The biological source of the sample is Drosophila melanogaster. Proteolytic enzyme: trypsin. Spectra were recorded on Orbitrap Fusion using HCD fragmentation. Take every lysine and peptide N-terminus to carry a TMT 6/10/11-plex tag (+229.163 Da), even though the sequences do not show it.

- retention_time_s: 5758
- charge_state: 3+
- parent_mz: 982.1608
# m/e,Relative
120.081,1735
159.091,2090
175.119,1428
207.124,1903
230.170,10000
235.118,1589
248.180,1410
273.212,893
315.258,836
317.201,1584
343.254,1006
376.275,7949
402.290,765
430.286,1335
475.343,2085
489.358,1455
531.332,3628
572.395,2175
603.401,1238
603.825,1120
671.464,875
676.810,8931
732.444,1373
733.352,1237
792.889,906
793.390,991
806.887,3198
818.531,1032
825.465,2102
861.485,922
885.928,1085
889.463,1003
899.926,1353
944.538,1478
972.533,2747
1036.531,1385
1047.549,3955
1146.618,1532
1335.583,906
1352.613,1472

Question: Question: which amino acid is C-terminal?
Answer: Lysine [K].

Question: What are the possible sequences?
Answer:
* FSEERTEEDIFWVGEEEQVK	almost certain

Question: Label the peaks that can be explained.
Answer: 120.081 (imm F) | 159.091 (imm W) | 230.170 (whole tag) | 376.275 (y1) | 475.343 (y2) | 603.401 (y3) | 676.810 (b9 2+) | 732.444 (y4) | 733.352 (b10 2+) | 806.887 (b11 2+) | 861.485 (y5) | 899.926 (b12 2+) | 1047.549 (y7) | 1146.618 (y8) | 1335.583 (b9-NH3) | 1352.613 (b9)

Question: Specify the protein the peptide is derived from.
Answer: SD11922p (Spn55B, Q7JV69), residues 177 to 196.

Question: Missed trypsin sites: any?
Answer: The count is 1, after R5.